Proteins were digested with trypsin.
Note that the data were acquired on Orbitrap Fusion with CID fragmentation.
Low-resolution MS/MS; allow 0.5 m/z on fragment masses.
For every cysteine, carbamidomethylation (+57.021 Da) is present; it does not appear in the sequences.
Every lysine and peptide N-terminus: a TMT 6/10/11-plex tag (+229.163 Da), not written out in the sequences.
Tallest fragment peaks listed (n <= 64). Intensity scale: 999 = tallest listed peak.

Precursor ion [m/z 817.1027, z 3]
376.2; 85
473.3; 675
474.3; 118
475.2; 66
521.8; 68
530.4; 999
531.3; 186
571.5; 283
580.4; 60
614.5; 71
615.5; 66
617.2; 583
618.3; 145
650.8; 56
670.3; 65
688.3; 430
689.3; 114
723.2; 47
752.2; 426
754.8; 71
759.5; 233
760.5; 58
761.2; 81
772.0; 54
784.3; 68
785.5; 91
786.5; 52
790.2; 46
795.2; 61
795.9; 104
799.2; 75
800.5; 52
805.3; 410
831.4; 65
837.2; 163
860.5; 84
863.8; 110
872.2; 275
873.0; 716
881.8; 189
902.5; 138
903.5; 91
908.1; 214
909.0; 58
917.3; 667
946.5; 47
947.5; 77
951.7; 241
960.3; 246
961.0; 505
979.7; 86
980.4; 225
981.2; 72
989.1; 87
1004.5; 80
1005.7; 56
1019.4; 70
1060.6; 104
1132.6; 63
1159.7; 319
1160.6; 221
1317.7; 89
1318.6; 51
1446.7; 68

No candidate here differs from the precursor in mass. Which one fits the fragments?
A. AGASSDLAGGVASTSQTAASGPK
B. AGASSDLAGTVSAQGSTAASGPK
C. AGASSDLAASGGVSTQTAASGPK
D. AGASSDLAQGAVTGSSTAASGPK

Selected: B, AGASSDLAGTVSAQGSTAASGPK.

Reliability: near certain, 99%
Explained peaks:
ion	m/z
y1	376.2
y2	473.3
y2 isotope	474.3
y3	530.4
y3 isotope	531.3
b11-H2O^2+	571.5
b11^2+	580.4
y4	617.2
y4 isotope	618.3
y5-H2O	670.3
y5	688.3
y5 isotope	689.3
b15^2+	752.2
y6	759.5
y6 isotope	760.5
b16^2+	795.9
b7	831.4
y7	860.5
b18^2+	881.8
b8	902.5
b8 isotope	903.5
b19-H2O^2+	908.1
b19^2+	917.3
y8	947.5
b20-H2O^2+	951.7
b20^2+	960.3
b21^2+	989.1
y9	1004.5
y9 isotope	1005.7
b10	1060.6
y10	1132.6
b11	1159.7
b11 isotope	1160.6
b13	1317.7
b13 isotope	1318.6